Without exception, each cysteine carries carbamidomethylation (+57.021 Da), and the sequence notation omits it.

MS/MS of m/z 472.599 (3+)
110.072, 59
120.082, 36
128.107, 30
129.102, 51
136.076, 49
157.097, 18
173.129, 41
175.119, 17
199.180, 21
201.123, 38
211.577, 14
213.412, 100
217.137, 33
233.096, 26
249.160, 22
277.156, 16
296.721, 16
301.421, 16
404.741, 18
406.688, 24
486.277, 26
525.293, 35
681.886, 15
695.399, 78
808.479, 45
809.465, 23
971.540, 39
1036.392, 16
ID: VTMLYLGLHNVR
Est. probability: 0.99
Other contenders: none close
Mods: none | Theoretical neutral mass: 1414.7755 Da | Organism: Danio rerio
Assignments:
695.399: y6+
110.072: Imm-H
136.076: Imm-Y
808.479: y7+
173.129: a2+
971.540: y8+
201.123: b2+
525.293: y4+
233.096: TM internal
486.277: y8++
249.160: LY-CO internal
404.741: y7++
175.119: y1+
277.156: LY internal

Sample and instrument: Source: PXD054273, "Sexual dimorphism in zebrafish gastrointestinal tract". Sample origin: Danio rerio. Conditions of this sample: material: gastrointestinal tract. The sample was digested using trypsin. Recorded with HCD fragmentation (instrument: Q Exactive HF).